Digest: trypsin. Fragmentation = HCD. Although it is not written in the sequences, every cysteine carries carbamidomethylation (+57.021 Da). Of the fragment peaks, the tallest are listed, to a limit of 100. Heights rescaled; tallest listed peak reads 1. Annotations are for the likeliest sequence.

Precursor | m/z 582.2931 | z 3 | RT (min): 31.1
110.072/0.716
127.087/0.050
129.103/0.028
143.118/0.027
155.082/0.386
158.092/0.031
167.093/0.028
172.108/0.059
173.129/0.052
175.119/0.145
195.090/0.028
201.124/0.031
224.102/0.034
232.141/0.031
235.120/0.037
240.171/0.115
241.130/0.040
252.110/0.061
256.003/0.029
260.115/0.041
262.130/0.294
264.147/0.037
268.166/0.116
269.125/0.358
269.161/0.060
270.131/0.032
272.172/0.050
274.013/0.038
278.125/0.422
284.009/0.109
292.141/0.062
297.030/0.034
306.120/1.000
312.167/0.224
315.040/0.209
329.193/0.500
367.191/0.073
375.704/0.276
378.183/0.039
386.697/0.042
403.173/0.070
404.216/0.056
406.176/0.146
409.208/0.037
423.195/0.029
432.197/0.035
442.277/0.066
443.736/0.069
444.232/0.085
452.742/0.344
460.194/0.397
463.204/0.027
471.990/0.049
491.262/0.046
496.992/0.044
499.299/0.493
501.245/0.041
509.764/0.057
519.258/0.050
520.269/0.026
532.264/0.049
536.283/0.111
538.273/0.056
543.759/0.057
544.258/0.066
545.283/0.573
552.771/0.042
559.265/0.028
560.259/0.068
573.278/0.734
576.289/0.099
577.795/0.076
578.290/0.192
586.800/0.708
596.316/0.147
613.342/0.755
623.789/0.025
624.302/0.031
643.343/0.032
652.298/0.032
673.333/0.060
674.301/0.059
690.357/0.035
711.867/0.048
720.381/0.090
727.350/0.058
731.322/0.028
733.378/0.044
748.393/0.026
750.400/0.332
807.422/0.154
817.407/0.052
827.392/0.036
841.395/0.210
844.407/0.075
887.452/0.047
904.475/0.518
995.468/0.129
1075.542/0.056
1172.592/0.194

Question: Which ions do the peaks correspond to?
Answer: [(110.07, "immonium H"), (127.09, "internal PG-28"), (155.08, "internal PG"), (158.09, "y(1)-17"), (167.09, "internal GH-28"), (175.12, "y(1)"), (195.09, "internal GH"), (232.14, "y(2)"), (235.12, "internal HP"), (252.11, "internal HN"), (268.17, "internal PGI"), (269.13, "internal PGN"), (278.13, "a(3)"), (292.14, "internal GHP"), (306.12, "b(3)"), (312.17, "y(3)-17"), (329.19, "y(3)"), (367.19, "y(7)-17^2+"), (375.70, "y(7)^2+"), (403.17, "b(4)"), (404.22, "y(8)^2+"), (423.20, "internal PGNPG"), (432.20, "a(5)"), (442.28, "y(4)"), (444.23, "y(9)-17^2+"), (452.74, "y(9)^2+"), (460.19, "b(5)"), (463.20, "internal PGHNG"), (499.30, "y(5)"), (501.25, "y(10)-17^2+"), (509.76, "y(10)^2+"), (536.28, "internal PGIPGN"), (538.27, "y(11)^2+"), (545.28, "a(6)"), (560.26, "internal PGNPGH"), (573.28, "b(6)"), (576.29, "precursor-18^3+"), (578.29, "y(12)-17^2+"), (586.80, "y(12)^2+"), (596.32, "y(6)-17"), (613.34, "y(6)"), (623.79, "b(13)^2+"), (643.34, "y(13)^2+"), (652.30, "b(14)^2+"), (711.87, "y(15)-17^2+"), (720.38, "y(15)^2+"), (727.35, "b(8)"), (733.38, "y(7)-17"), (750.40, "y(7)"), (807.42, "y(8)"), (841.40, "b(9)"), (887.45, "y(9)-17"), (904.48, "y(9)"), (995.47, "b(11)"), (1075.54, "y(11)"), (1172.59, "y(12)")]

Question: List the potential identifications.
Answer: (-17.03)-QGHPGIPGNPGHNGLPGR [99%]